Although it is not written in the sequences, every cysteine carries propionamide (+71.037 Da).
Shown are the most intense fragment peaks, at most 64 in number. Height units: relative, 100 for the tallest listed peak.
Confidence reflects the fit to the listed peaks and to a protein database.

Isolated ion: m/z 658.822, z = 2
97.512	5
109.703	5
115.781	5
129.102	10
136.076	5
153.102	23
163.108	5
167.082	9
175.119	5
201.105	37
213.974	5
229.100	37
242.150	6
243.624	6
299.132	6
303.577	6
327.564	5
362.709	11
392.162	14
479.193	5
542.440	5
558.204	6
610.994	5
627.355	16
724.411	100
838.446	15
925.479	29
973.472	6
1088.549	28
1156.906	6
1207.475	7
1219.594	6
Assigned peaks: 724.411 (y(7)), 229.100 (b(2)), 201.105 (a(2)), 925.479 (y(9)), 1088.549 (y(10)), 627.355 (y(6)), 838.446 (y(8)), 392.162 (b(3)), 362.709 (y(7)^2), 299.132 (internal SNP), 1219.594 (y(11)), 136.076 (imm. Y), 175.119 (y(1)), 479.193 (b(4))
First choice: PMYSNPPINGAR [99%]
PTMs: none
Cleavages seen: 7 of 11
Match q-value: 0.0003
Organism: Bos taurus
Precursor neutral mass: 1315.629 Da
Order not shown by the fragments: P7-A11

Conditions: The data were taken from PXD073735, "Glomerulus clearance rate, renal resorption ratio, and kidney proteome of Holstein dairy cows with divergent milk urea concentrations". Species sampled: Bos taurus. Sample details: strain: German Holstein; material: kidney cortex and medulla; medium: total mixed ration, 15% crude protein. The sample was digested using trypsin. The mass spectrometer used for acquisition was Q Exactive HF.